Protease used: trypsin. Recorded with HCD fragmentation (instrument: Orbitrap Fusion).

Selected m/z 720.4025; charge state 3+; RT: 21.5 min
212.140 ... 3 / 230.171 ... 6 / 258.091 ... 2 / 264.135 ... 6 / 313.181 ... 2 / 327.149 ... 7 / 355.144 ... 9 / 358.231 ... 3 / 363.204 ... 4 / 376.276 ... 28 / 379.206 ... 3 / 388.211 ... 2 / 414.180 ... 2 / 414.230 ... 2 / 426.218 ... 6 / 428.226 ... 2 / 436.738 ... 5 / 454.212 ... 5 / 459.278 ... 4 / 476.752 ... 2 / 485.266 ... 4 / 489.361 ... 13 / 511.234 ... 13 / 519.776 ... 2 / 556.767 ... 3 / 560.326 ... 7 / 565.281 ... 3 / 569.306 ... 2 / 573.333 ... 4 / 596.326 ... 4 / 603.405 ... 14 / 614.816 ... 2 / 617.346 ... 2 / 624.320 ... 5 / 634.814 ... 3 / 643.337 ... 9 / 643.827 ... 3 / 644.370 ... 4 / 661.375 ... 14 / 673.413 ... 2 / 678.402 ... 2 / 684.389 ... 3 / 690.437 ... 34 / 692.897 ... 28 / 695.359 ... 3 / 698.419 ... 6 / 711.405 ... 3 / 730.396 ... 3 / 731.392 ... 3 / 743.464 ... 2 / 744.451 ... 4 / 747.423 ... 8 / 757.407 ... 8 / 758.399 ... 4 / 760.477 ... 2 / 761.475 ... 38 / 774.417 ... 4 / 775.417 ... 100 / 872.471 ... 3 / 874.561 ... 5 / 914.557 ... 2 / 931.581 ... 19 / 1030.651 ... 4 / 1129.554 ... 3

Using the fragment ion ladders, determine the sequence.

The precursor is at m/z 720.4025, its charge is 3+, and its neutral mass is 2158.186 Da.

y series, C-terminal end first, starting from the mass of water plus a proton (19.018):
y1 376.276: +357.258 = K(+229.16)
y2 489.361: +113.085 = L/I
y3 603.405: +114.044 = N
y4 690.437: +87.032 = S
y5 761.475: +71.038 = A
y6 874.561: +113.086 = L/I
y7 931.581: +57.020 = G
y8 1030.651: +99.070 = V
Between the last y ion and the whole peptide (MH+): 1128.54 = a gap, left open

Reading from the N-terminal end, the b series starts at a proton (1.007):
b1 358.231: +357.224 = Q with the terminal +229.16
b2 459.278: +101.047 = T
b3 560.326: +101.048 = T
b4 661.375: +101.049 = T
b5 775.417: +114.042 = N
b6 872.471: +97.054 = P
b8 1129.554: +257.083 = a gap consistent with C(+57.02) + P, or E + Q

Sequence with mass gaps: (tmt)-QTTTNP[257.083]VGLASNLK(tmt). L = Leu or Ile.

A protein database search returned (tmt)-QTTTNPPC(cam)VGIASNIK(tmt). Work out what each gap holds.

257.083 = PC(cam) (calculated 257.083)
Peptide mass: 2158.182 Da (calculated).

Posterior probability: 0.99
What each peak is:
230.171  whole tag
258.091  int(PC(cam))
355.144  int(PPC(cam))
358.231  b1
376.276  y1
414.180  int(PC(cam)VG)
454.212  int(PPC(cam)V)
459.278  b2
489.361  y2
511.234  int(PPC(cam)VG)
560.326  b3
603.405  y3
624.320  int(PPC(cam)VGI)
644.370  y10²⁺
661.375  b4
673.413  y4-NH3
684.389  y11-NH3²⁺
690.437  y4
692.897  y11²⁺
743.464  y5-H2O
744.451  y5-NH3
747.423  a5
757.407  b5-H2O
761.475  y5
775.417  b5
872.471  b6
874.561  y6
914.557  y7-NH3
931.581  y7
1030.651  y8
1129.554  b8